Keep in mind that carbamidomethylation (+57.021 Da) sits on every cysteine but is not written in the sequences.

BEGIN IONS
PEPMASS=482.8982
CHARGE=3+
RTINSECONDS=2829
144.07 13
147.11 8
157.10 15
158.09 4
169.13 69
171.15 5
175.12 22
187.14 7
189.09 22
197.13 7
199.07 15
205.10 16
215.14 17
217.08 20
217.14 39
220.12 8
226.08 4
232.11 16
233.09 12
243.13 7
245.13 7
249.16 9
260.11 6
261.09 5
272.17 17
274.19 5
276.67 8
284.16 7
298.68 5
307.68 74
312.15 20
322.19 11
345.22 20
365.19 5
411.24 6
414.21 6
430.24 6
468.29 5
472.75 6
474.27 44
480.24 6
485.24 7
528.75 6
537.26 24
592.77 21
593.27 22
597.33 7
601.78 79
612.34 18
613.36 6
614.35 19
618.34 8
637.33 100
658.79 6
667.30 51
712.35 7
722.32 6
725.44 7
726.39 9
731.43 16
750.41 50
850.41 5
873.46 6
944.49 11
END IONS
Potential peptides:
  LMENTEDWRPR | 0.90
Chemical formula: C61H95N19O20S | Monoisotopic mass: 1445.6721 Da | Precursor mass error: +0.4 ppm | Explained intensity: 39% | Cleavages seen: 8 of 10 | Neutral mass: 1445.673 Da
Fragment assignments:
  175.12 y1
  272.17 y2
  614.35 y4
  307.68 y4^2+
  365.19 y5^2+
  480.24 y7^2+
  537.26 y8^2+
  601.78 y9^2+
  667.30 y10^2+
  245.13 b2
  158.09 y1-NH3
  411.24 y3-NH3
  597.33 y4-NH3
  712.35 y5-NH3
  528.75 y8-NH3^2+
  592.77 y9-H2O^2+
  658.79 y10-NH3^2+
  217.14 a2
  593.27 y9-H2O^2+ isotope

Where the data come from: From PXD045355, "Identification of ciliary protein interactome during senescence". The sample was taken from Homo sapiens. Recorded for this sample: strain: RPTEC/TERT1; material: renal proximal tubular epithelial cells; genotype: APEX2 only; extract: streptavidin enrichment of biotinylated proteins. Protease used: trypsin. The peptides were measured on Q Exactive.